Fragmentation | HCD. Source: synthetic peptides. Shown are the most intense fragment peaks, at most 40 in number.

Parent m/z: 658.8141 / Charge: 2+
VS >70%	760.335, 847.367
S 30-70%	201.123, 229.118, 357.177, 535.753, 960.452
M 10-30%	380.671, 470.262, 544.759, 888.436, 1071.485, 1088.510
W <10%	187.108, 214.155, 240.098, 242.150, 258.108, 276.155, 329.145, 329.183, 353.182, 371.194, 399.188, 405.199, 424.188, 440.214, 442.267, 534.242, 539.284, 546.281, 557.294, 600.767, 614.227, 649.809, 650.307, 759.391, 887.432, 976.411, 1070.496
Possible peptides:
1) VEQLSPEEEEK (confidence 99%)
Chemical formula: C55H89N13O24; Monoisotopic mass: 1315.6143 Da; Error: -0.5 ppm; Intensity explained: 93%; Measured neutral mass: 1315.614 Da; Order not shown by the fragments: V1-E2, P6-E7, E10-K11
Fragment annotation: a2+ at 201.123 | QL-CO internal at 214.155 | b2+ at 229.118 | EQ-H2O internal at 240.098 | QL internal at 242.150 | EQ internal at 258.108 | y2+ at 276.155 | a3+ at 329.183 | EQL-H2O internal at 353.182 | b3+ at 357.177 | EQL internal at 371.194 | y6++ at 380.671 | y3+ at 405.199 | y7++ at 424.188 | a4+ at 442.267 | b4+ at 470.262 | y4+ at 534.242 | y9-H2O++ at 535.753 | b5-H2O+ at 539.284 | y9++ at 544.759 | b5+ at 557.294 | y10-NH3++ at 600.767 | PEEEE internal at 614.227 | p-H2O++ at 649.809 | p-NH3++ at 650.307 | y6+ at 760.335 | y7+ at 847.367 | y8+ at 960.452 | y9-H2O+ at 1070.496 | y9-NH3+ at 1071.485 | y9+ at 1088.510